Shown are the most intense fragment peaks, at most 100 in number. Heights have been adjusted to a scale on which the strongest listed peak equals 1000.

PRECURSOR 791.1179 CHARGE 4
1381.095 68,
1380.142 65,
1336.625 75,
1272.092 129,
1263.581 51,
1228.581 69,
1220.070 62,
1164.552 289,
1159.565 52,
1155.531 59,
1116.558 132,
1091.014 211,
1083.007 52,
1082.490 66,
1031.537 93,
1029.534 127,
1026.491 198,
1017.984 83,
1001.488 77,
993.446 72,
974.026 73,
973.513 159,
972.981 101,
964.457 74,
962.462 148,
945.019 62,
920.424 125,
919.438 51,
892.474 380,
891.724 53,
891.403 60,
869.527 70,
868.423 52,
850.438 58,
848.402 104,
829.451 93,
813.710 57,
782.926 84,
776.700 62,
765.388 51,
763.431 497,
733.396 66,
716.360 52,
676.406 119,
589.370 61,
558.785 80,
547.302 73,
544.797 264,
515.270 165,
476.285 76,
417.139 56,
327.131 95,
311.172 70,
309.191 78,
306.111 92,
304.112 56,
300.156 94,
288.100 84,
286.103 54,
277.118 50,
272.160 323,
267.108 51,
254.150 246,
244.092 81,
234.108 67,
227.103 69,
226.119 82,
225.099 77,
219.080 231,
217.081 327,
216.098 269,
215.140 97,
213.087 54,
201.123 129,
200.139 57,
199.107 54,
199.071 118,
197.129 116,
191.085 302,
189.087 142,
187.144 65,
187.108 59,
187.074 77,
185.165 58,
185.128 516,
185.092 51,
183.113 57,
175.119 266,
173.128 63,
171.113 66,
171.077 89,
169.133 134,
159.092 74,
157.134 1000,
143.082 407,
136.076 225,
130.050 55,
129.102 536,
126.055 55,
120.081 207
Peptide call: ALSMSESQFEQSTRENGYSHESSLTSLR
Estimated confidence: high, 99%
Chemical formula: C130H205N39O51S
Calculated monoisotopic mass: 3160.4367 Da
Explained intensity: 66%
Observed mass: 3160.442 Da
Order taken from the database: A1-L2, S5-E6, S12-T13, R14-Y18, T25-L27
Peak annotations: Imm-F (120.081), Imm-Y (136.076), a2+ (157.134), internal-ST-H2O (171.077), internal-LS-CO (173.128), y1+ (175.119), internal-LS-H2O (183.113), b2+ (185.128), internal-LT-CO (187.144), internal-ST (189.087), internal-SM-CO (191.085), internal-LT-H2O (197.129), internal-SE-H2O (199.071), internal-LS (201.123), internal-LT (215.140), internal-SQ (216.098), internal-SE (217.081), internal-SM (219.080), internal-SH (225.099), internal-EN (244.092), b3-H2O+ (254.150), internal-HE (267.108), b3+ (272.160), internal-FE (277.118), internal-SES-H2O (286.103), internal-SMS-H2O (288.100), internal-SES (304.112), internal-SMS (306.111), y4+ (476.285), y9++ (515.270), y10++ (558.785), y5+ (589.370), y6+ (676.406), y7+ (763.431), y20+++ (776.700), y22+++ (848.402), y15++ (868.423), y8+ (892.474), y24+++ (920.424), y17++ (962.462), y18-NH3++ (1017.984), y18++ (1026.491), y9+ (1029.534), y19-NH3++ (1082.490), y19++ (1091.014), y10+ (1116.558), y20++ (1164.552), y21-NH3++ (1220.070), y21++ (1228.581), y22-NH3++ (1263.581), y22++ (1272.092), y24++ (1380.142)

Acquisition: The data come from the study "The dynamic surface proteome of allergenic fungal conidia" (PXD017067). Conditions of this sample: organism: Alternaria alternata; material: resting conidia. The digest was prepared with trypsin. Acquired on Q Exactive.